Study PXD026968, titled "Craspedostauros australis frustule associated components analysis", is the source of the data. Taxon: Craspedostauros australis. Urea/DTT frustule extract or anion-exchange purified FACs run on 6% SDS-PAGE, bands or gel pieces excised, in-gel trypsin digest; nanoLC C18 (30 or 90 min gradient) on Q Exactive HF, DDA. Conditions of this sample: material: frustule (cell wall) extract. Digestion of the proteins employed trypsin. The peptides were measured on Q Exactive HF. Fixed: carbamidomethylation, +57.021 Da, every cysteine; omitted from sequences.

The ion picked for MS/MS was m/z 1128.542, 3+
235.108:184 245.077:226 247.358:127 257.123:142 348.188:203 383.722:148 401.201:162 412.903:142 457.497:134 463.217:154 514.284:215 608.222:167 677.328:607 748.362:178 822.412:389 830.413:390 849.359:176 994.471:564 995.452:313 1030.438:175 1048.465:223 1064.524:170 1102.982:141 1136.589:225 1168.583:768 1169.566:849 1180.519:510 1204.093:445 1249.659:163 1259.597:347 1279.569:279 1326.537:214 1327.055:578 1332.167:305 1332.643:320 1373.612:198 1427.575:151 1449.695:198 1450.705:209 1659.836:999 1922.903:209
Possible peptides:
  SFEDELGAQAPLGFFDPLGLVADGDQEKFDR: good
Mods: none; Chemical formula: C152H223N37O51; Calculated mass: 3382.5994 Da; Protein match: Uncharacterized protein (CAUS1442_LOCUS8726, A0A7R9ZMA0); Residues: 30-60; Taxon: Craspedostauros australis; Neutral mass: 3382.604 Da; Order taken from the database: S1-F2, E3-E5, G7-A8, P11-D16, P17-L18, G19-L20, A22-D23, G24-D25, Q26-R31
Ions assigned: 1659.836 [y15] | 1168.583 [y21++] | 677.328 [y5-NH3] | 994.471 [y8] | 1180.519 [y10] | 1204.093 [y22++] | 830.413 [y15++] | 822.412 [y6] | 1259.597 [y23-NH3++] | 1332.167 [y25++] | 1279.569 [y11] | 245.077 [int. ED] | 1048.465 [b10] | 1450.705 [y13 M+1] | 1449.695 [y13] | 235.108 [b2] | 849.359 [b8] | 1030.438 [b10-H2O] | 608.222 [b5] | 257.123 [int. GAQ]